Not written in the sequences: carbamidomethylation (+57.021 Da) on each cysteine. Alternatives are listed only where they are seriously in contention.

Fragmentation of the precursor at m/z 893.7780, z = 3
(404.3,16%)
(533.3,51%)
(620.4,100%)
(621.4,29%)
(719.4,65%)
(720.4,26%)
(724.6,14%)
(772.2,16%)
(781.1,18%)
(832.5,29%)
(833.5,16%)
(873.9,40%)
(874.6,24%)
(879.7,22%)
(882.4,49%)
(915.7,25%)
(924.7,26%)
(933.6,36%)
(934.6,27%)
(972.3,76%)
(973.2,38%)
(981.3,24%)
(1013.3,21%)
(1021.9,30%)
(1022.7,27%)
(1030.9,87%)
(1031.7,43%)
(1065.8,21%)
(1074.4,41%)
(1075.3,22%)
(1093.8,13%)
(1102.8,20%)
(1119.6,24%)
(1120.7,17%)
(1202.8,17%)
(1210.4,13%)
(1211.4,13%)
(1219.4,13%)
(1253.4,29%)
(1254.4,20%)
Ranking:
- NQSFCPTVNLDK(+43.01)LWTLVSEQTR - 75%
- other - 25%
Assigned peaks:
y3+ 404.3
y4+ 533.3
y5+ 620.4
y6+ 719.4
y7+ 832.5
y8+ 933.6
y9+ 1119.6
y20++ 1219.4
b12++ 724.6
b13++ 781.1
b15++ 924.7
b16++ 981.3
b17++ 1030.9
b18++ 1074.4
b20++ 1202.8
b21++ 1253.4
y17-H2O++ 1013.3
y20-H2O++ 1210.4
b15-H2O++ 915.7
y14++ or b14++ 873.9
y5+ iso1 621.4
y6+ iso1 720.4
y7+ iso1 833.5
y9+ iso1 1120.7

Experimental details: The study's record names Homo sapiens and Mus musculus. Recorded for this sample: method: CID, ion trap MS/MS peak list (MaxQuant). Proteolysis was carried out with trypsin. Low-resolution MS/MS; allow 0.5 m/z on fragment masses.